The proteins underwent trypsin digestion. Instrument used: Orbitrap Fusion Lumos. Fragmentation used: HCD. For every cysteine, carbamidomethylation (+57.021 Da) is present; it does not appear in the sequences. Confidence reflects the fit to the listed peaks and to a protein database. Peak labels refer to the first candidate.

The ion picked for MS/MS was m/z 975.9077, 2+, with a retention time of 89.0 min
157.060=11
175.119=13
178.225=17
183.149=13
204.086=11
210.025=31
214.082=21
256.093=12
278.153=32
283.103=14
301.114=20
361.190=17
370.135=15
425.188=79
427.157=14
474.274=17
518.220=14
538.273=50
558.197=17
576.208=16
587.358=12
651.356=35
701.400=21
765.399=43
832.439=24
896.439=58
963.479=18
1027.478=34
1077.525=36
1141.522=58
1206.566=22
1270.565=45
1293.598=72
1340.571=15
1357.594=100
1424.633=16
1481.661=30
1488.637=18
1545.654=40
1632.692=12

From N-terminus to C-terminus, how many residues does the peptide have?
18 amino acid residues.

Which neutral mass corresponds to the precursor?
Taking the proton mass 1.00728 off the m/z and then multiplying by 2 gives 1949.801 Da.

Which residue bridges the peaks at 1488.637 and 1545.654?
The difference is 57.017, which corresponds to glycine (G), residue mass 57.021.

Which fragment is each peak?
278.153  y2
651.356  y5
765.399  y6
896.439  y7
1027.478  y8
1141.522  y9
1270.565  y10
1357.594  y11
1488.637  y12
1545.654  y13
1632.692  y14
587.358  y5-CH4SO
701.400  y6-CH4SO
832.439  y7-CH4SO
963.479  y8-CH4SO
1077.525  y9-CH4SO
1206.566  y10-CH4SO
1293.598  y11-CH4SO
1340.571  y11-NH3
1424.633  y12-CH4SO
1481.661  y13-CH4SO
214.082  b3-H2O
301.114  b4-H2O
576.208  b7-H2O

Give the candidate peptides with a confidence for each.
GSSSSGMSENMMNM[Oxidation]LLMK [90%]

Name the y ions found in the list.
y2, y5, y6, y7, y8, y9, y10, y11, y12, y13 and y14.

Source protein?
Uncharacterized protein (A0A8W8N436, Magallana gigas), residues 15 to 32.